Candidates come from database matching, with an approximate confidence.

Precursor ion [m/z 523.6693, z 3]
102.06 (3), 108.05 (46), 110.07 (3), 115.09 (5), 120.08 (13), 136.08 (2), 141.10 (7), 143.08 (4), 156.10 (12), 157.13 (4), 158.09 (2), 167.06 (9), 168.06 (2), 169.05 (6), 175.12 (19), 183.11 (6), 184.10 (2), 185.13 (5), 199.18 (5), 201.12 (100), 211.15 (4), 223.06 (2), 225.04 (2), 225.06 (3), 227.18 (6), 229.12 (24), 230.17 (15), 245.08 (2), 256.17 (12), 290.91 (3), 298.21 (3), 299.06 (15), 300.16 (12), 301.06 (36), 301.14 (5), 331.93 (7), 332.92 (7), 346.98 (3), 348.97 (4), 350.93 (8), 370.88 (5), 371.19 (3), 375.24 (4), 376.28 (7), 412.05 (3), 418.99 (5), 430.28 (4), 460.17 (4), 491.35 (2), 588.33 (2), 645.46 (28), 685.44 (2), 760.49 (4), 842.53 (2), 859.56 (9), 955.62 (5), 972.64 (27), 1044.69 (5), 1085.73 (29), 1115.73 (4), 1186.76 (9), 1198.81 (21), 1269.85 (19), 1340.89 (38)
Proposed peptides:
#1 DIAALLLVDK[+229.1629]LR (99%)
Modifications: a TMT 6/10/11-plex tag on K10 | Monoisotopic mass: 1567.9864 Da | Error: -0.2 ppm | Intensity explained: 60% | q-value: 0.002 | Measured neutral mass: 1567.986 Da
Labelled peaks: a2 at 201.12 | y10 at 1340.89 | y7 at 1085.73 | y3 at 645.46 | y6 at 972.64 | b2 at 229.12 | y8 at 1198.81 | y9 at 1269.85 | y1 at 175.12 | whole tag at 230.17 | int IAA at 256.17 | b3 at 300.16 | y5 at 859.56 | int LL at 227.18 | int IA at 185.13 | y6-NH3 at 955.62 | int AA-CO at 115.09 | int LL-CO at 199.18 | int AA at 143.08 | y5^2 at 430.28 | y4 at 760.49 | int IA-CO at 157.13 | b4 at 371.19 | int ALL at 298.21 | y1-NH3 at 158.09 | y5-NH3 at 842.53

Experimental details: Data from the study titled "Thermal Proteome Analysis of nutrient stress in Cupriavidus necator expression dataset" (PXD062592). Biological source: Cupriavidus necator H16. Experimental condition: strain: H16; material: cells. Digestion protease: trypsin. The spectra were recorded on Q Exactive. The peak lists were processed by MaxQuant, which moves fragments of known charge to their 1+ m/z.